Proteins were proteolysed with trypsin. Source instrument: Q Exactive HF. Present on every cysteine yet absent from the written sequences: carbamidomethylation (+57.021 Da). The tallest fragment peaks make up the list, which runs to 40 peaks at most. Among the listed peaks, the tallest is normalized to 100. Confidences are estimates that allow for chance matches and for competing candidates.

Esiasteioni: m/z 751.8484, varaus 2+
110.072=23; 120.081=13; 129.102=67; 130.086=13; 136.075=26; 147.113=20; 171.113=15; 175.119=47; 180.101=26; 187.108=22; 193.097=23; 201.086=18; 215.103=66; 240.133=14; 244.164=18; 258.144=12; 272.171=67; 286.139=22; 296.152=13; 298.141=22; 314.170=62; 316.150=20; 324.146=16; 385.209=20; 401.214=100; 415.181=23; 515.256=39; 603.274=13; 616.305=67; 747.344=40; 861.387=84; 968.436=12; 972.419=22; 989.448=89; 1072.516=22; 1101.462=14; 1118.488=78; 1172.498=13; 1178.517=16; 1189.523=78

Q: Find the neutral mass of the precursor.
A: Using (m/z − 1.00728) × 2, the mass is 1501.682 Da.

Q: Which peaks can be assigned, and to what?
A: 175.12 is y1 +R, 401.21 is y3 +PE, 515.26 is y4 +N, 616.31 is y5 +T, 747.34 is y6 +M, 861.39 is y7 +N, 989.45 is y8 +Q, 1118.49 is y9 +E, 1189.52 is y10 +A, 215.10 is b2 +VD, 314.17 is b3 +V, 385.21 is b4 +A, 972.42 is y8-NH3, 1101.46 is y9-NH3, 1172.50 is y10-NH3, 187.11 is a2, 171.11 is internal VA, 201.09 is internal AE, 286.14 is internal DVA, 415.18 is internal DVAE

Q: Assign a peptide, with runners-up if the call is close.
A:
1. VDVAEQNMTNPER (very high)